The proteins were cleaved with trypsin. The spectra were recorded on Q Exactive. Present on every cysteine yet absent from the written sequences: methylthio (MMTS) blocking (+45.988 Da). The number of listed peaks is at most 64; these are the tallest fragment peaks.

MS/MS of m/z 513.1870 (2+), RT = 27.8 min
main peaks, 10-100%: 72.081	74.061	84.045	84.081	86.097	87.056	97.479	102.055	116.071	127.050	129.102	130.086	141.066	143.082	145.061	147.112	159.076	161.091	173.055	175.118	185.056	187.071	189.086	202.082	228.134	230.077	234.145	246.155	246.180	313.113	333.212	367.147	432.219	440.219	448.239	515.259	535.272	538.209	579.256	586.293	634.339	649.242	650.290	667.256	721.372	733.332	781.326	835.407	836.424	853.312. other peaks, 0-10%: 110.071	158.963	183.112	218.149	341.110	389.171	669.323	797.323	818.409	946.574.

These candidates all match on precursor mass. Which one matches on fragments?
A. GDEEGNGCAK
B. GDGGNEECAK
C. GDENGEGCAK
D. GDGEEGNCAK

Result: D, GDGEEGNCAK. Compare the matched b and y ions: 6 for A, 6 for B, 5 for C and 8 for D.

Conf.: almost certain
Ions assigned:
  147.112 y1
  218.149 y2
  367.147 y3
  538.209 y5
  667.256 y6
  853.312 y8
  173.055 b2
  230.077 b3
  129.102 y1-H2O
  130.086 y1-NH3
  649.242 y6-H2O
  341.110 b4-H2O
  145.061 a2
  202.082 a3
  84.045 immonium E-H2O
  84.081 immonium K-NH3
  87.056 immonium N
  102.055 immonium E
Probably mixed in: TSNSVSDVSK (2+), giving b2 189.086, y2 234.145, y3 333.212, y4 448.239, y5 535.272, y6 634.339, y7 721.372